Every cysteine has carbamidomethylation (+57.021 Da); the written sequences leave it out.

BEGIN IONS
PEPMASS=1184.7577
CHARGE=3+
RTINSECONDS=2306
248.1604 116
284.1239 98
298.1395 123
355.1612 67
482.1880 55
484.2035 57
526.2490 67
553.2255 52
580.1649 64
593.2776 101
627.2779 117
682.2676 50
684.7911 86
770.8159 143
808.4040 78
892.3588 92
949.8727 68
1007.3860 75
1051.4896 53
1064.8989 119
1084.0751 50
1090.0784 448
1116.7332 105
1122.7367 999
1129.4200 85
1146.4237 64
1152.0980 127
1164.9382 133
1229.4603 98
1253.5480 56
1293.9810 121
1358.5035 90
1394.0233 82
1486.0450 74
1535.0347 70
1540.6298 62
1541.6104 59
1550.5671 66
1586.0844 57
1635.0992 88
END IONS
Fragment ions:
248.1604 → y2+
593.2776 → y5+
808.4040 → y7+
1051.4896 → y9+
526.2490 → y9++
1253.5480 → y11+
627.2779 → y11++
684.7911 → y12++
1540.6298 → y14+
770.8159 → y14++
892.3588 → y16++
949.8727 → y17++
1007.3860 → y18++
1064.8989 → y19++
1129.4200 → y20++
1164.9382 → y21++
1229.4603 → y22++
1293.9810 → y23++
1358.5035 → y24++
1394.0233 → y25++
1535.0347 → y27++
1122.7367 → y30+++
284.1239 → b3+
355.1612 → b4+
484.2035 → b5+
1486.0450 → y27-H3PO4++
1550.5671 → y28-H3PO4++
1586.0844 → y29-H3PO4++
553.2255 → b6-H3PO4+
1152.0980 → parent-H3PO4+++
298.1395 → PAE internal
580.1649 → PAES(ph)D internal
Suggested sequence: DAPAES(ph)DAEEEAEDDDNEGDDSDNESKSEETK
Certainty: 99%
Modifications: phosphorylation on S6
Chemical formula: C132H199N36O77P
Mass error: +0.3 ppm
Matched intensity: 80%
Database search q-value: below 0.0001
Measured neutral mass: 3551.251 Da
Order taken from the database: D1-A2, S6-D7, N17-E18, G19-D20, S22-D23, N24-E25, S26-K27, S28-E30, T31-K32

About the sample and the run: Source species: Arabidopsis thaliana. Experimental condition: strain: Col-0; genotype: wild type; material: shoot; treatment: abscisic acid (ABA); dose: 50 µM; time: 90 min; extract: phosphopeptide enrichment (HAMMOC). The protease here was trypsin. Measured on Q Exactive (HCD).